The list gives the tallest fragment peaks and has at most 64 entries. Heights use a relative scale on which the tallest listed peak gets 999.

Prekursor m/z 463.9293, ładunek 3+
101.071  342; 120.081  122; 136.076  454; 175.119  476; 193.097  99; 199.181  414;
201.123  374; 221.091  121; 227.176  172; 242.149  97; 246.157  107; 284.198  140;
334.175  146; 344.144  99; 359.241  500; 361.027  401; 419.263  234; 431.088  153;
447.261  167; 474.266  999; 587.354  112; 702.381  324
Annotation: 175.12 is y1, 246.16 is y2, 359.24 is y3, 474.27 is y4, 587.35 is y5, 702.38 is y6, 227.18 is b2, 284.20 is b3, 447.26 is b4, 199.18 is a2, 419.26 is a4, 193.10 is internal GY-CO, 221.09 is internal GY, 242.15 is internal LQ, 334.18 is internal LGY, 344.14 is internal DID, 101.07 is imm. Q, 136.08 is imm. Y
Candidates, best first:
1) LLGYLQDIDIAR (0.99)
Modifications: none; Molecular formula: C63H104N16O19; Calculated mass: 1388.7664 Da; Precursor error: -0.2 ppm; Explained intensity: 83%; From protein: 30S ribosomal protein S15 (rpsO, A0ACD4B244); Precursor neutral mass: 1388.766 Da; Order not fixed by the main ion series: L5-Q6

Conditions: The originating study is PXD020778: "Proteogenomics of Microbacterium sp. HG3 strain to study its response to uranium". Organism: Microbacterium sp. Recorded for this sample: strain: HG3. The enzyme used for digestion was trypsin. Which instrument? Q Exactive HF.